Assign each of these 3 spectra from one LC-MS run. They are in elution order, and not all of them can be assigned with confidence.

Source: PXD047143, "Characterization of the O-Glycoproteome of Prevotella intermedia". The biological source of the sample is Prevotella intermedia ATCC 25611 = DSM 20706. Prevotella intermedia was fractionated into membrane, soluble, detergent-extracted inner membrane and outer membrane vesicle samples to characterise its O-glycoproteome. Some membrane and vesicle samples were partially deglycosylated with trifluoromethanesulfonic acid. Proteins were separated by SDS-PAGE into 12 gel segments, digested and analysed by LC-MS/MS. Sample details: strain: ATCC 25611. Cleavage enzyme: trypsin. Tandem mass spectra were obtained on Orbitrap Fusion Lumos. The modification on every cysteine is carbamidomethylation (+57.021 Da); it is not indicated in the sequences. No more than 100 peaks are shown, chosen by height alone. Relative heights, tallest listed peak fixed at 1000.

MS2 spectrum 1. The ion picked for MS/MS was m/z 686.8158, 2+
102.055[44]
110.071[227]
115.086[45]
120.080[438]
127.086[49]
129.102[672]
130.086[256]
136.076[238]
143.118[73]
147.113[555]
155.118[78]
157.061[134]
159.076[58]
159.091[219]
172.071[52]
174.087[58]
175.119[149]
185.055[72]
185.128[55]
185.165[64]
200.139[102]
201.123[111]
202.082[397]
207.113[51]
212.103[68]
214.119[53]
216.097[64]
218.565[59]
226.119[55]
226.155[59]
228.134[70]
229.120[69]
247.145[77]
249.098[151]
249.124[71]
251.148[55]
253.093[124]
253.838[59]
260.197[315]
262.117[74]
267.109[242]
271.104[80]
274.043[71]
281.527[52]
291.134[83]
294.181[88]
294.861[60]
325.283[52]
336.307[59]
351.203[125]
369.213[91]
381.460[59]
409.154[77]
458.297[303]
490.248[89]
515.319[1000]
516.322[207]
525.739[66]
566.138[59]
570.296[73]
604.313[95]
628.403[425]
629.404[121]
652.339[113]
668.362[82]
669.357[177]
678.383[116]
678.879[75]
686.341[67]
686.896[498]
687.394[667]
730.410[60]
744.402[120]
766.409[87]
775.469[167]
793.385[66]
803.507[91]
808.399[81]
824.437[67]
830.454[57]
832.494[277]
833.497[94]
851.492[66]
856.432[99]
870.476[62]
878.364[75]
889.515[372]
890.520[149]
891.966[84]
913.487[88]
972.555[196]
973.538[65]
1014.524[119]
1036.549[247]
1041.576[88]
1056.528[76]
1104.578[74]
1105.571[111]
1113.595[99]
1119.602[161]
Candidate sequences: unknown
Observed mass: 1371.617 Da

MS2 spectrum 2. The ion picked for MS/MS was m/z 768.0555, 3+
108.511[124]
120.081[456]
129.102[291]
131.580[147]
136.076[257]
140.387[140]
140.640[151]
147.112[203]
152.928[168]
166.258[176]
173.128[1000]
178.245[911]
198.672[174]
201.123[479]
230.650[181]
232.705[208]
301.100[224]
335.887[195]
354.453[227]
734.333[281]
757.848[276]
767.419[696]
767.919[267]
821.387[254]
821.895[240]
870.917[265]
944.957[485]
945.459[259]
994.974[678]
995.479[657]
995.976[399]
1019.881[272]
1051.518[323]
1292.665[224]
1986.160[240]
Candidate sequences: no reliable match
Observed mass: 2301.145 Da

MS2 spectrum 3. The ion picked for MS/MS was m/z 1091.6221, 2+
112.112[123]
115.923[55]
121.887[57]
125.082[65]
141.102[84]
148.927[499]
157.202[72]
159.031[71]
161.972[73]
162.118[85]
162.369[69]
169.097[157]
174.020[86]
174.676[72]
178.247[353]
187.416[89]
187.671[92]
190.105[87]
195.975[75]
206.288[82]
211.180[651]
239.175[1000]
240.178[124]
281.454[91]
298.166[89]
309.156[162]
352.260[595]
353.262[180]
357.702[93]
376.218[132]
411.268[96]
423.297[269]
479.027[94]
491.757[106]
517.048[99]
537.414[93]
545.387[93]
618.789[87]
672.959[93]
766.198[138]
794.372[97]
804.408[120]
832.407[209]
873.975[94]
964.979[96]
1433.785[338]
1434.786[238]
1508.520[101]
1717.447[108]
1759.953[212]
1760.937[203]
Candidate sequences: not identified
Observed mass: 2181.230 Da